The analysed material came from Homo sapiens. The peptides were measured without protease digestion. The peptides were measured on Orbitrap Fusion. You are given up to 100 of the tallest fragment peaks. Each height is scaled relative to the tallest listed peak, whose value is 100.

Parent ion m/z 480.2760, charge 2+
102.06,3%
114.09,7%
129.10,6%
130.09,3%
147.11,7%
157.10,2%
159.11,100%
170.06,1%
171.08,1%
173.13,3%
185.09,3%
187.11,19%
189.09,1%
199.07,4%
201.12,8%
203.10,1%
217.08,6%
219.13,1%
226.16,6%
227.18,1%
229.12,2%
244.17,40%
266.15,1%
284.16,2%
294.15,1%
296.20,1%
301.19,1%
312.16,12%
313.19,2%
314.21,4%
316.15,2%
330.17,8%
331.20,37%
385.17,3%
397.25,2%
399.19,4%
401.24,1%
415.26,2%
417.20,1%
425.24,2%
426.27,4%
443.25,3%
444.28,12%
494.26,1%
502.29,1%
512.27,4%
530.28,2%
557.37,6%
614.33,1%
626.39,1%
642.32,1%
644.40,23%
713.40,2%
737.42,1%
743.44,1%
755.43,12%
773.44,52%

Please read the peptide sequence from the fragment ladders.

Precursor neutral mass is 958.537 Da (m/z 480.2760, charge state 2+).

y series, reading in from the C-terminus, initial value water plus a proton (19.018):
y1 147.11: +128.09 = K
y2 244.17: +97.06 = P
y3 331.20: +87.03 = S
y4 444.28: +113.08 = L/I
y5 557.37: +113.09 = L/I
y6 644.40: +87.03 = S
y7 773.44: +129.04 = E
From the last y ion to the whole peptide (MH+): 186.10 = a gap that may be S + V (this step gives no order)

The b ladder begins at 1.007 (a proton) and is read from the N-terminus:
b2 187.11: +186.10 = a gap that may be S + V (this step gives no order)
b3 316.15: +129.04 = E

Putting the steps together: <gap 186.10>ESLLSPK. This is not a full sequence. I and L are not distinguished.

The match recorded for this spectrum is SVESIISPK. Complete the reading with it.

Gap 186.10 -> SV (186.100)
Peptide mass: 958.534 Da (calculated).

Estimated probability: 0.99
Labelled peaks:
159.11,a2
773.44,y7
244.17,y2
331.20,y3
644.40,y6
187.11,b2
755.43,y7-18
312.16,internal ESI-18
444.28,y4
330.17,internal ESI
201.12,internal SI
147.11,y1
226.16,y2-18
129.10,y1-18
557.37,y5
217.08,internal ES
199.07,internal ES-18
314.21,internal SII
426.27,y4-18
173.13,internal SI-28
185.09,internal SP
102.06,immonium E
130.09,y1-17
385.17,b4-18
443.25,internal ESII
316.15,b3
313.19,y3-18
157.10,internal SP-28
229.12,internal VE
401.24,internal SIIS
189.09,internal ES-28
626.39,y6-18
227.18,internal II
296.20,internal SII-18